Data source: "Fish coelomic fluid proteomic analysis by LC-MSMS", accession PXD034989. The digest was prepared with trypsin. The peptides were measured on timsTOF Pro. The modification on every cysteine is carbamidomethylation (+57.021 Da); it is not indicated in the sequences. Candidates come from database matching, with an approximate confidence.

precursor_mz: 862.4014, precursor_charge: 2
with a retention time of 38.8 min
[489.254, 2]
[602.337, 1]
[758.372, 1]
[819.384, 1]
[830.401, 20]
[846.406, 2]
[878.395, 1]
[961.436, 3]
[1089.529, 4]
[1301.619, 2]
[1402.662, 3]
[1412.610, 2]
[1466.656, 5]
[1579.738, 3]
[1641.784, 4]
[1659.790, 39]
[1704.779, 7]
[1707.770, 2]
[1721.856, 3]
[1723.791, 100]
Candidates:
1. SGLTEM[+15.9949]KDDEIQWR [fairly high, 90%]
Calculated mass: 1722.7883 Da; Residues whose order the peaks leave open: S1-G2, T4-M6, D9-E10, Q12-R14
Assigned peaks:
mz,ion
489.254,y3
602.337,y4
846.406,y6
961.436,y7
1089.529,y8
1466.656,y11
1579.738,y12
878.395,b8
1402.662,y11-CH4SO
830.401,prec-CH4SO(2+)
1723.791,prec